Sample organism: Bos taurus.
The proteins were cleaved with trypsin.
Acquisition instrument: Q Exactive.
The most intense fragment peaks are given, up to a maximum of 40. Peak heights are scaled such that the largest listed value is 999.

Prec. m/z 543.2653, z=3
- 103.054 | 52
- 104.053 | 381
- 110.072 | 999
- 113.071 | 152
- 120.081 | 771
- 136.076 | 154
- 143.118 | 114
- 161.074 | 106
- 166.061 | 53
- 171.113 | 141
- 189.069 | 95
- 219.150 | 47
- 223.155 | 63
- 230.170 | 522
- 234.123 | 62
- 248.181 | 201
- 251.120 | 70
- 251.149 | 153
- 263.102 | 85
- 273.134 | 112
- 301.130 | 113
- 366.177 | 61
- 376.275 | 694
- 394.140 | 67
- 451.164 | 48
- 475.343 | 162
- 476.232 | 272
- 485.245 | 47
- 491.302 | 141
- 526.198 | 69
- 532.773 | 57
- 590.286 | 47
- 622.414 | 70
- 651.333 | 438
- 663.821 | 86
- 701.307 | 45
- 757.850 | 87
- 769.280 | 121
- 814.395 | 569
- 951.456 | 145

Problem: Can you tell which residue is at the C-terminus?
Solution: Lysine, written K.

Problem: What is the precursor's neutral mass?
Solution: Computed: 1626.774 Da. Method: (m/z − 1.00728) × 3.

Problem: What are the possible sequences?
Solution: LGMFDLHYC(cam)DK(tmt) (confidence 0.99)

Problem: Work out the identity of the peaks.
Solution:
- 104.053: imm M
- 110.072: imm H
- 120.081: imm F
- 136.076: imm Y
- 143.118: a2
- 161.074: GM-CO internal
- 171.113: b2
- 189.069: GM internal
- 223.155: LH-CO internal
- 230.170: tag ion
- 251.149: LH internal
- 263.102: FD internal
- 273.134: HY-CO internal
- 301.130: HY internal
- 366.177: DLH internal
- 376.275: y1
- 394.140: MFD internal
- 451.164: GMFD internal
- 476.232: y5(2+)
- 491.302: y2
- 532.773: y6(2+)
- 590.286: y7(2+)
- 651.333: y3
- 663.821: y8(2+)
- 757.850: y10(2+)
- 814.395: b7
- 951.456: y5